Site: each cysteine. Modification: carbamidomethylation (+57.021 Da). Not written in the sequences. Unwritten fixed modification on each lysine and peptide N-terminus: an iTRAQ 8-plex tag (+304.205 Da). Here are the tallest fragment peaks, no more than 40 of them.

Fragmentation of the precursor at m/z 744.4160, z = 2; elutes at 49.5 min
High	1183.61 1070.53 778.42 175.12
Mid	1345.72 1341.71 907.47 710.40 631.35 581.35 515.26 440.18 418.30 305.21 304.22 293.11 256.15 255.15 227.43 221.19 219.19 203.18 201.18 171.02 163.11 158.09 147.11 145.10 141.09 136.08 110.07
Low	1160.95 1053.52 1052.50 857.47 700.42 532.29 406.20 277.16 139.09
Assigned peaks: y1 +R (175.12), y5 (532.29), y6 +V (631.35), y7 +F (778.42), y8 +E (907.47), y9 +Y (1070.53), b1 +I (418.30), b3 +YE (710.40), b4 +F (857.47), y1-NH3 (158.09), y5-NH3 (515.26), int(YE) (293.11), int(YEF) (440.18), imm(Y) (136.08)
Proposed peptide: IYEFVNSGVR [good]
Modified residues: only the fixed ones | Mass error: +5.9 ppm | Bond coverage: 6 of 9 | Order not shown by the fragments: N6-V9

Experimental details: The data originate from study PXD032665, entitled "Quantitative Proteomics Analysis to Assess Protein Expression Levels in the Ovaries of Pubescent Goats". The sample analysed here came from Capra hircus. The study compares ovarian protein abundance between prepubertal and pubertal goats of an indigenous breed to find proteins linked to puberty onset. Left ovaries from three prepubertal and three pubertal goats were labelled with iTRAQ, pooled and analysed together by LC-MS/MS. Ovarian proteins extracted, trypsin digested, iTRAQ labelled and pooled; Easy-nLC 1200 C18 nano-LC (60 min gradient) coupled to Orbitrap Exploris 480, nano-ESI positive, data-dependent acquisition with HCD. Protein cleavage by trypsin.